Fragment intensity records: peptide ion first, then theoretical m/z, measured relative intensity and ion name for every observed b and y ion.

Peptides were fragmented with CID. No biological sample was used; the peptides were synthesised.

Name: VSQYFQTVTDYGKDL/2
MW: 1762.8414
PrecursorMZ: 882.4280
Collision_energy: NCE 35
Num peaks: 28
315.166 4 b3
375.224 7 y3
432.245 34 y4
478.230 12 b4
595.309 43 y5
625.298 16 b5
710.336 54 y6
725.348 3 y12++
753.357 23 b6
759.367 3 b13++
789.378 31 y13++
811.383 100 y7
816.881 98 b14++
832.894 12 y14++
854.404 16 b7
910.452 28 y8
953.473 33 b8
1011.499 56 y9
1054.520 13 b9
1139.558 33 y10
1169.547 23 b10
1286.626 43 y11
1332.611 28 b11
1389.632 7 b12
1449.690 28 y12
1517.727 5 b13
1577.748 2 y13
1632.754 1 b14

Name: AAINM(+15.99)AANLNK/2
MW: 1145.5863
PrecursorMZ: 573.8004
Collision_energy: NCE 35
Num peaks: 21
256.166 7 b3
261.156 27 y2
315.682 2 y6++
370.208 7 b4
374.240 19 y3
389.200 9 y7++
446.221 33 y8++
488.283 44 y4
502.763 100 y9++
517.244 21 b5
538.282 17 y10++
559.320 40 y5
588.281 10 b6
630.357 32 y6
659.318 20 b7
773.361 13 b8
777.392 19 y7
886.445 24 b9
891.435 54 y8
1000.488 13 b10
1004.519 5 y9

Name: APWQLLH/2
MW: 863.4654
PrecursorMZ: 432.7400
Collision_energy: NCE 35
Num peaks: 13
156.077 10 y1
169.097 6 b2
269.161 4 y2
348.695 27 y5++
355.176 5 b3
382.245 8 y3
397.221 100 y6++
483.235 3 b4
510.303 10 y4
596.319 2 b5
696.383 28 y5
709.403 8 b6
793.436 2 y6

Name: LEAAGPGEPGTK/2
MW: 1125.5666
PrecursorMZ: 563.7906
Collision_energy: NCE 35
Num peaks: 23
243.134 39 b2
294.653 2 y6++
305.182 2 y3
314.171 34 b3
343.179 7 y7++
371.690 14 y8++
385.208 21 b4
402.235 68 y4
407.209 4 y9++
442.230 25 b5
442.727 36 y10++
507.249 14 y11++
531.277 16 y5
539.282 7 b6
588.299 5 y6
596.304 4 b7
685.352 88 y7
725.346 48 b8
742.373 100 y8
813.410 43 y9
884.447 88 y10
980.468 7 b11
1013.490 2 y11

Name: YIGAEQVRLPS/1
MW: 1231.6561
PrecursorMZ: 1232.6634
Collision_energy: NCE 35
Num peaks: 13
472.288 4 y4
534.256 2 b5
571.356 3 y5
662.314 5 b6
699.415 27 y6
761.383 10 b7
828.457 2 y7
899.495 5 y8
917.484 100 b8
956.516 9 y9
1030.568 39 b9
1069.600 4 y10
1127.621 15 b10

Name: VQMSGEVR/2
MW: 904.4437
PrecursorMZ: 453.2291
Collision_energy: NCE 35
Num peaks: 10
175.119 1 y1
228.134 38 b2
274.187 7 y2
359.175 7 b3
403.230 7 y3
446.207 2 b4
460.251 6 y4
547.283 21 y5
632.271 2 b6
678.324 100 y6

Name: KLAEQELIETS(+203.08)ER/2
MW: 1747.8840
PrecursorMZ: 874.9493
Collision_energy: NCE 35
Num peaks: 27
304.162 2 y2
313.223 5 b3
350.187 2 b6++
442.266 28 b4
463.271 2 b8++
570.325 15 b5
590.291 3 y8++
594.273 22 y3
654.320 3 y9++
695.321 73 y4
699.367 27 b6
754.360 4 y11++
787.893 2 b12++
810.902 4 y12++
812.451 67 b7
824.363 100 y5
925.535 83 b8
937.447 57 y6
1050.531 62 y7
1054.578 81 b9
1155.626 29 b10
1179.574 47 y8
1307.633 70 y9
1436.675 25 y10
1507.712 34 y11
1574.780 12 b12
1620.796 19 y12

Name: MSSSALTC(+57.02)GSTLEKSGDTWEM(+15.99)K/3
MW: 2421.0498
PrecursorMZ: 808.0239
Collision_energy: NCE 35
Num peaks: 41
294.148 1 y2
355.663 2 y5++
393.144 2 b4
423.191 2 y3
441.687 1 y7++
464.181 5 b5
549.250 6 y9++
577.265 5 b6
609.270 3 y4
613.772 4 y10++
670.314 5 y11++
678.313 5 b7
710.318 7 y5
720.837 6 y12++
727.337 3 b14++
764.353 16 y13++
770.853 8 b15++
792.864 17 y14++
799.363 26 b16++
825.345 5 y6
838.343 3 b8
856.877 3 b17++
872.879 37 y15++
882.366 6 y7
895.365 2 b9
907.401 2 b18++
923.403 91 y16++
969.398 7 y8
979.945 100 y17++
982.397 4 b10
1000.440 3 b19++
1015.464 38 y18++
1058.980 30 y19++
1064.962 2 b20++
1097.493 3 y9
1102.496 70 y20++
1138.479 7 b21++
1146.012 35 y21++
1196.529 1 b12
1325.571 2 b13
1440.667 1 y12

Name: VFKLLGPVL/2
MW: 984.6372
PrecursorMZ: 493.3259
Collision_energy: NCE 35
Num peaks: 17
231.170 2 y2
247.144 29 b2
328.223 10 y3
329.718 2 b6++
375.239 8 b3
378.244 9 b7++
385.245 79 y4
427.779 58 b8++
443.792 4 y8++
488.323 5 b4
601.407 92 b5
611.413 18 y6
658.429 9 b6
739.508 100 y7
755.481 2 b7
854.550 14 b8
886.576 8 y8

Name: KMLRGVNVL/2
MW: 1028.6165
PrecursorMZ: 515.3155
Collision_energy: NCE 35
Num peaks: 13
231.170 3 y2
260.143 1 b2
343.213 1 b6++
385.748 2 y7++
400.234 9 b7++
449.768 100 b8++
529.328 4 b4
657.404 4 y6
685.418 10 b6
770.488 19 y7
799.461 8 b7
898.529 3 b8
901.529 23 y8